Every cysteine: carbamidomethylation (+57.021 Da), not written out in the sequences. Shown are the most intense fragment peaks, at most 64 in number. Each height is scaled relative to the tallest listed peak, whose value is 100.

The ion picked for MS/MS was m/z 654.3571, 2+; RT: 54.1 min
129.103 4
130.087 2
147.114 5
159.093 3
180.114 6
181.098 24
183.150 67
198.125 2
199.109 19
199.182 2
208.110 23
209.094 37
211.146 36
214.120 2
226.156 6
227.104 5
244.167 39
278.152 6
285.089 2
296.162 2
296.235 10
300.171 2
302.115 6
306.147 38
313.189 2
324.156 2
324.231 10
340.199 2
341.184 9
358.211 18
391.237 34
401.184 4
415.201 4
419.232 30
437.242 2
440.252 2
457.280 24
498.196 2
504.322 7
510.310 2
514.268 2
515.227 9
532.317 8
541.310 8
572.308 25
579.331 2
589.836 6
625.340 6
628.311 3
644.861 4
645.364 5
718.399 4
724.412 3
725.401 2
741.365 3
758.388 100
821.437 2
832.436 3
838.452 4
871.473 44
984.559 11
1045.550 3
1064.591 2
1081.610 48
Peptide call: Q(deam)PPLIWDVNPK
Confidence: confident
Other contenders: none close
Theoretical neutral mass: 1306.6921 Da
Precursor mass error: +5.7 ppm
Taxon: Homo sapiens
Measured neutral mass: 1306.700 Da
Residues the ladder does not order: none
Peak assignments:
129.10 y1-H2O
130.09 y1-NH3
147.11 y1
159.09 W immonium
183.15 internal PL-CO
199.11 a2
209.09 b2-H2O
211.15 internal PL
214.12 internal VN
226.16 y2-H2O
227.10 b2
244.17 y2
296.16 a3
300.17 internal IW
302.12 internal WD
306.15 b3-H2O
324.16 b3
324.23 internal PLI
340.20 y3-H2O
341.18 y3-NH3
358.21 y3
401.18 internal WDV
415.20 internal IWD
419.23 b4-H2O
437.24 b4
440.25 y4-NH3
457.28 y4
510.31 internal PLIW
514.27 internal IWDV
515.23 internal WDVN
532.32 b5-H2O
541.31 y9++
572.31 y5
589.84 y10++
625.34 internal PLIWD
718.40 b6-H2O
724.41 internal PLIWDV
741.37 y6-NH3
758.39 y6
871.47 y7
984.56 y8
1064.59 y9-NH3
1081.61 y9

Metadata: Species sampled: Homo sapiens. Digestion protease: trypsin. Fragmented using HCD.